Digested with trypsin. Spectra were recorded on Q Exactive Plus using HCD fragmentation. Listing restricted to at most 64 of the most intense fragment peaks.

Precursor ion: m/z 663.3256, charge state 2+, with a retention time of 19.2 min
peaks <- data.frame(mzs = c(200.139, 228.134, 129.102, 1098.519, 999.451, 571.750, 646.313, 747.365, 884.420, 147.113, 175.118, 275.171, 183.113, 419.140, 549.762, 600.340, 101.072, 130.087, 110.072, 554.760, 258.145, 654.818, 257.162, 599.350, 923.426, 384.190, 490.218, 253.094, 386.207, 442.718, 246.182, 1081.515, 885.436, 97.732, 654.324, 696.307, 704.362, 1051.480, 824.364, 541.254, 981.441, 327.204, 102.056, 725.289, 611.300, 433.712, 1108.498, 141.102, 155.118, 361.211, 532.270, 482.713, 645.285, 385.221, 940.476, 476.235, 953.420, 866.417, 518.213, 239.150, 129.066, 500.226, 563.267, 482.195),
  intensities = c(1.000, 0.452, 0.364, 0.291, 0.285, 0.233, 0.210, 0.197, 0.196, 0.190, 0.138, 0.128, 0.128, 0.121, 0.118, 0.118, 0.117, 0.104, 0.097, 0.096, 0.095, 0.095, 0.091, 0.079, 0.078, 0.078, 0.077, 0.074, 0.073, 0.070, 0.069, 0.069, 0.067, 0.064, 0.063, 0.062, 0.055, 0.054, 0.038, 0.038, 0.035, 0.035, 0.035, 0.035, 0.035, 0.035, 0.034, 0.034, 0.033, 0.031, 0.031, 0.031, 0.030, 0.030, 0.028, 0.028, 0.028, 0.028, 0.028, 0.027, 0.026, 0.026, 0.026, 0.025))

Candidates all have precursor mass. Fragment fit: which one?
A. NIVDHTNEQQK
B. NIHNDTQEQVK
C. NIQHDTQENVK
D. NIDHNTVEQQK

A = NIVDHTNEQQK. The b and y ions that match come to 15 for A, 5 for B, 5 for C and 8 for D.

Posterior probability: 99%
Marked peaks: {"y1": 147.113, "y2": 275.171, "y4": 532.270, "y5": 646.313, "y6": 747.365, "y7": 884.420, "y7²⁺": 442.718, "y8": 999.451, "y8²⁺": 500.226, "y9": 1098.519, "y9²⁺": 549.762, "b2": 228.134, "b3": 327.204, "b8": 923.426, "b9": 1051.480, "y1-H2O": 129.102, "y1-NH3": 130.087, "y2-H2O": 257.162, "y2-NH3": 258.145, "y3-H2O": 385.221, "y3-NH3": 386.207, "y7-H2O": 866.417, "y7-H2O²⁺": 433.712, "y8-H2O": 981.441, "y9-NH3²⁺": 541.254, "a2": 200.139, "parent-H2O²⁺": 654.324, "parent-NH3²⁺": 654.818, "internal DH": 253.094, "internal HTNE": 482.195, "Q immonium": 101.072, "E immonium": 102.056, "H immonium": 110.072}